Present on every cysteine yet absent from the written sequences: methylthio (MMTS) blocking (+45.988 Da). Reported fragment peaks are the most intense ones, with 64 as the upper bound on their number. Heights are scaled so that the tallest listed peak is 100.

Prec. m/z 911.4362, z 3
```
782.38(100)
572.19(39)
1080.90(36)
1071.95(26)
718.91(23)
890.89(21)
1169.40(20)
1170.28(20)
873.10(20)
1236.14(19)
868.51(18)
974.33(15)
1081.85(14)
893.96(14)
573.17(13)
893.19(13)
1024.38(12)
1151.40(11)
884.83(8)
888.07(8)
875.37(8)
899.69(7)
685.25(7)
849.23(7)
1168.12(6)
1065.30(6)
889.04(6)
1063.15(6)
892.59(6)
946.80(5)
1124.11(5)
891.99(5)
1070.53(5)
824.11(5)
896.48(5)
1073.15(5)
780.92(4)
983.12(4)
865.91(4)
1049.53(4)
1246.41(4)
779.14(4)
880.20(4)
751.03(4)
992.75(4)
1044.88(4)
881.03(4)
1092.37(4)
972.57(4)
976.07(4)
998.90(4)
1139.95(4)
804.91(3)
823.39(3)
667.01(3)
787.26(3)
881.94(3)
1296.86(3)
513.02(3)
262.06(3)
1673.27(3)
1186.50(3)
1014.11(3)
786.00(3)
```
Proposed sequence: GLQVVEHACSVPSLM[Oxidation]M[Oxidation]GETLPNVSR
Probability correct: 90%
Modifications: oxidation on M15 and oxidation on M16; Formula: C113H190N32O38S4; Precursor error: +2.4 ppm; Bond coverage: 10 of 24; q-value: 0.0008; Taxon: Caenorhabditis elegans
Assignments: [(262.06, "y2"), (572.19, "y5"), (573.17, "y5 iso1"), (685.25, "y6"), (782.38, "y14 2+"), (875.37, "y16 2+"), (972.57, "y9"), (974.33, "b18 2+"), (1024.38, "b19 2+"), (1044.88, "y19-H2O 2+"), (1070.53, "b10"), (1071.95, "b20-H2O 2+"), (1080.90, "b20 2+"), (1151.40, "b11-H2O"), (1168.12, "y21 2+"), (1169.40, "b11"), (1186.50, "b22 2+"), (1236.14, "b23 2+")]

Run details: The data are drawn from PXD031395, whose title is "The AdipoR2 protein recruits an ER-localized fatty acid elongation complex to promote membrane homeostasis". The study's record names Caenorhabditis elegans and Homo sapiens. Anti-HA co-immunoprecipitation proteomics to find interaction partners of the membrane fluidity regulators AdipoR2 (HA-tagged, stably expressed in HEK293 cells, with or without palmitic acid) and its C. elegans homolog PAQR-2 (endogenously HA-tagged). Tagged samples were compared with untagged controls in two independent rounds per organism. Sample conditions: material: whole worms; extract: anti-HA immunoprecipitate; method: Orbitrap Fusion, CID ion trap. Proteins were subjected to digestion with trypsin. Fragmentation = CID. Low-resolution MS/MS; allow 0.5 m/z on fragment masses.